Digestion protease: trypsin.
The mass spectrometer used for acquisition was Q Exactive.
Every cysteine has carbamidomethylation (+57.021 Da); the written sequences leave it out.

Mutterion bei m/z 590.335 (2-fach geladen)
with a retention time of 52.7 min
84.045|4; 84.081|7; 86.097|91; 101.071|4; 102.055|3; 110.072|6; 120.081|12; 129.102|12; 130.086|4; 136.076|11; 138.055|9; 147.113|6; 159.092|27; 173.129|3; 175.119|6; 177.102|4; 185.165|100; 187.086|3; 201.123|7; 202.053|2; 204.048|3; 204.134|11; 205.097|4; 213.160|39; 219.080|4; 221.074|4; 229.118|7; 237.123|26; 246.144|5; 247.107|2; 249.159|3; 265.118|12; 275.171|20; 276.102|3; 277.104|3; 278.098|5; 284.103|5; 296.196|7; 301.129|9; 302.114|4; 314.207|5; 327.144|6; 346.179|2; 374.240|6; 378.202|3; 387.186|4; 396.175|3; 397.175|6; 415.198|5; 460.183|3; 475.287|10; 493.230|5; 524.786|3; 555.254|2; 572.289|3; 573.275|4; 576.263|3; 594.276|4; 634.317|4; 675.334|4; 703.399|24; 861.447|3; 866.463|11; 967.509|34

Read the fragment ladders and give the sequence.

The 2+ precursor ion, m/z 590.335, has neutral mass 1178.655 Da.

The y series is read from the C-terminus and starts from water plus a proton (19.018):
y1 147.113: +128.095 = K
y2 204.134: +57.021 = G
y3 275.171: +71.037 = A
y4 374.240: +99.069 = V
y5 475.287: +101.047 = T
y7 703.399: +228.112 = a gap (could be D + L/I, or E + V, or M + P, in either order)
y8 866.463: +163.064 = Y
y9 967.509: +101.046 = T
How far from the last y ion to MH+? 212.15 = a gap (could be L/I + V, in either order)

b ions in order from the N-terminus, measured from a proton (1.007):
b2 213.160: +212.153 = a gap (could be L/I + V, in either order)
b3 314.207: +101.047 = T

That gives (212.153 Da)TY(228.112 Da)TVAGK; these steps do not settle the rest.

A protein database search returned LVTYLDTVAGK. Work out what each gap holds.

212.153: LV, 212.152 by calculation
228.112: LD, 228.111 by calculation
The peptide's calculated mass is 1178.655 Da.

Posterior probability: 99%
Marked peaks:
y1	147.113
y2	204.134
y3	275.171
y4	374.240
y5	475.287
y7	703.399
y8	866.463
y9	967.509
b2	213.160
b3	314.207
y1-H2O	129.102
y1-NH3	130.086
y10-H2O^2+	524.786
b3-H2O	296.196
a2	185.165
int. VT-CO	173.129
int. VT	201.123
int. LD	229.118
int. TY-CO	237.123
int. TY-H2O	247.107
int. TY	265.118
int. TYL	378.202
int. DTVA	387.186
int. TYLD	493.230
imm K-NH3	84.081
imm L/I	86.097
imm Y	136.076